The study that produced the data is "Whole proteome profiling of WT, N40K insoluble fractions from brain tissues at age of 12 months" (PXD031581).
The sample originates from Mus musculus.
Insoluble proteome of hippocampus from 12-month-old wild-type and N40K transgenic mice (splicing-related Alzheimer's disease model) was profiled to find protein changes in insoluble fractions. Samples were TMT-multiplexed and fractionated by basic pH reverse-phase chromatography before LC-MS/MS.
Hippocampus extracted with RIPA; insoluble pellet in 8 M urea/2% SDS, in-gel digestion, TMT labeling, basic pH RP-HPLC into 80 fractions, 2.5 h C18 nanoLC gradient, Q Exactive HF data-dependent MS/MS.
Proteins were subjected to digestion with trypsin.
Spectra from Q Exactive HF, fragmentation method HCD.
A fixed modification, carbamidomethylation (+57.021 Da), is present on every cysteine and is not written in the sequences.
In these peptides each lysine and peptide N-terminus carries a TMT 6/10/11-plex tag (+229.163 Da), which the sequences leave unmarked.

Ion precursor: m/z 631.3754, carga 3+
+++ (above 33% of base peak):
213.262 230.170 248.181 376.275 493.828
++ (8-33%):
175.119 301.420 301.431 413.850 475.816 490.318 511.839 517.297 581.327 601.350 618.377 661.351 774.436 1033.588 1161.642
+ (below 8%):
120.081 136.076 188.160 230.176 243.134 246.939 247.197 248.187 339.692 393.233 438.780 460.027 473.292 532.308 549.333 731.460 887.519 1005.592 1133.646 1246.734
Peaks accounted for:
* 376.275 = y1 +K
* 490.318 = y2 +N
* 618.377 = y3 +Q
* 731.460 = y4 +L
* 393.233 = b1 +Y
* 549.333 = b2 +R
* 339.692 = b3^2 +E
* 1033.588 = b6 +LIE
* 517.297 = b6^2
* 1161.642 = b7 +Q
* 581.327 = b7^2
* 473.292 = y2-17
* 601.350 = y3-17
* 532.308 = b2-17
* 661.351 = b3-17
* 774.436 = b4-17
* 887.519 = b5-17
* 1005.592 = a6
* 1133.646 = a7
* 136.076 = Y immonium
* 230.170 = intact tag
Matches:
1. YRELIEQLQNK (prob. 0.90)
2. YREILEQLQNK (prob. 0.10)
Leucine and isoleucine cannot be told apart here.
Chemical formula: C79[13C]8H144N20[15N]2O24 | Monoisotopic mass: 1891.0933 Da | Cleavages seen: 8 of 10 | Observed mass: 1891.104 Da